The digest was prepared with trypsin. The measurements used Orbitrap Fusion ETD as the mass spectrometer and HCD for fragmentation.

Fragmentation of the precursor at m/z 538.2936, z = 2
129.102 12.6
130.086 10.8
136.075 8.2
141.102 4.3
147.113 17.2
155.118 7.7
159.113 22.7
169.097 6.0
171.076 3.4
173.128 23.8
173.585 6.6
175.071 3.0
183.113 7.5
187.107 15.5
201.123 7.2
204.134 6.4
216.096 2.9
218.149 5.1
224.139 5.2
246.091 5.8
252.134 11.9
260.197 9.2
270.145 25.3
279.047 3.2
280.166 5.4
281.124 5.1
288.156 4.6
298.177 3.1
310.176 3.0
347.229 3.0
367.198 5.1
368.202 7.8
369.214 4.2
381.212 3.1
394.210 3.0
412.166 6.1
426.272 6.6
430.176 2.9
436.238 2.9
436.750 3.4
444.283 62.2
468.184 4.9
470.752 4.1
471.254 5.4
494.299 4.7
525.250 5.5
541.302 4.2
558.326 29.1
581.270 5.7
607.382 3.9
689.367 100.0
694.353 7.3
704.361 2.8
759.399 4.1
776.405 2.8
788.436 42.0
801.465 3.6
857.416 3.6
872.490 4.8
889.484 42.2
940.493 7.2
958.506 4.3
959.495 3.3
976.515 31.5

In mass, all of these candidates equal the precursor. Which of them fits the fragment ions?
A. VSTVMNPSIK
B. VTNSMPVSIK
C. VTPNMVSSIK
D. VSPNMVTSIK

VSTVMNPSIK, candidate A. Count the b and y ions that match: 11 for A, 6 for B, 6 for C and 6 for D.

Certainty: 99%
Explained peaks: y1-H2O = 129.102 | y1-NH3 = 130.086 | y1 = 147.113 | a2 = 159.113 | b2-H2O = 169.097 | internal TV-CO = 173.128 | internal TV-H2O = 183.113 | b2 = 187.107 | internal TV = 201.123 | internal MN = 246.091 | y2 = 260.197 | b3-H2O = 270.145 | internal PSI-H2O = 280.166 | b3 = 288.156 | internal PSI = 298.177 | y3 = 347.229 | b4-H2O = 369.214 | y4-H2O = 426.272 | internal MNPS = 430.176 | y8-H2O++ = 436.238 | y4 = 444.283 | y5-NH3 = 541.302 | y5 = 558.326 | y6 = 689.367 | y7 = 788.436 | y8 = 889.484 | y9-H2O = 958.506 | y9-NH3 = 959.495 | y9 = 976.515